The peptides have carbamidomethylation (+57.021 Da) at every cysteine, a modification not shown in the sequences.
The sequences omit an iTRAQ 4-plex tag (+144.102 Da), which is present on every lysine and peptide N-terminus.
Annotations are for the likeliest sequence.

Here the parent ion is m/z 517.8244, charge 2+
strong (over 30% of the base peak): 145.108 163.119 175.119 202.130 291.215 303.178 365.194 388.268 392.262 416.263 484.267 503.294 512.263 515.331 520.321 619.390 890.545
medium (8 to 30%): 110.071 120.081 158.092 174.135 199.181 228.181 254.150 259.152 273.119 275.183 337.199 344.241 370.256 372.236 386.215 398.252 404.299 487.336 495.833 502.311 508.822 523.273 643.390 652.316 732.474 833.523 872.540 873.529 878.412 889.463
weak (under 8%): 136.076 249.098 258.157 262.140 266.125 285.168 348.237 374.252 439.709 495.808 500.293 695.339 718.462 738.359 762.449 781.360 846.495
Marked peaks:
291.215 y1
416.263 b3
392.262 y2
619.390 y4
503.294 y3-NH3
303.178 b2
388.268 a3
520.321 y3
515.331 b4
202.130 b1
145.108 intact tag
508.822 precursor-H2O 2+
502.311 y3-H2O
174.135 a1
643.390 b5
732.474 y5
275.183 a2
487.336 a4
398.252 b3-H2O
833.523 y6
285.168 b2-H2O
374.252 y2-H2O
Top candidate: GTLVQTK - 0.99
Mass error: -3.2 ppm
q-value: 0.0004
Precursor neutral mass: 1033.634 Da
Residues the ladder does not order: none

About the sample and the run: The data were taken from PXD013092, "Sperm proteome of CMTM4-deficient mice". Sampled organism(s): Mus musculus. Conditions of this sample: material: sperm; itraq mix: Cmtm4 knockout and wild type. Proteins were proteolysed with trypsin. Measurements were performed with Q Exactive as the instrument.